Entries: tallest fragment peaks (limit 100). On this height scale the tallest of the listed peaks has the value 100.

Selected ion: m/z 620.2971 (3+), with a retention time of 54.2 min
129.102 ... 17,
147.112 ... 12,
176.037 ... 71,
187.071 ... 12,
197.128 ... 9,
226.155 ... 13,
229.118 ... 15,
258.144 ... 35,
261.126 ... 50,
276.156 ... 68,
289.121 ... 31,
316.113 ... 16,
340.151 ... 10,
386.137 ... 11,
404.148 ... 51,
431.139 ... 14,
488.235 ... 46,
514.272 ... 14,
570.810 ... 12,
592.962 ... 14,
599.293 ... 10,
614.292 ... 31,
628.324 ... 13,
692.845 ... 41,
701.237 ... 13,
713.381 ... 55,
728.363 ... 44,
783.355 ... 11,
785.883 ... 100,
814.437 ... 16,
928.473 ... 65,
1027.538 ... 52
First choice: [Formyl]-M[Oxidation]LDAEDIVNTPKPDEK
P(correct): 0.85
Competing matches: another sequence or form (0.15)
Precursor error: +1.5 ppm | Matched intensity: 98% | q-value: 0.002 | Protein match: Alpha-actinin-3 (Actn3, O88990) | Residues whose order the peaks leave open: P11-K12, P13-D14
What each peak is: 129.102: y1-H2O, 147.112: y1, 176.037: b1, 187.071: int(DA), 226.155: int(PK), 229.118: int(LD), 258.144: y2-H2O, 261.126: a2, 276.156: y2, 289.121: b2, 316.113: int(DAE), 340.151: b3-CH4SO, 386.137: b3-H2O, 404.148: b3, 431.139: int(DAED), 488.235: y4, 514.272: y9(2+), 570.810: y10(2+), 599.293: y5-NH3, 614.292: prec-H2O(3+), 628.324: y11(2+), 692.845: y12(2+), 701.237: b6-H2O, 713.381: y6, 728.363: y13(2+), 783.355: b14-H2O(2+), 785.883: y14(2+), 814.437: y7, 928.473: y8, 1027.538: y9

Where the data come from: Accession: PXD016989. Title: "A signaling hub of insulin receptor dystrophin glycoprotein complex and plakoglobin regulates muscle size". Organism(s): Mus musculus. Sample conditions: extract: anion exchange (Resource Q) protein complex fraction, SDS-PAGE lane in-gel digest. The peptides result from digestion with trypsin. Recorded with HCD fragmentation (instrument: Q Exactive).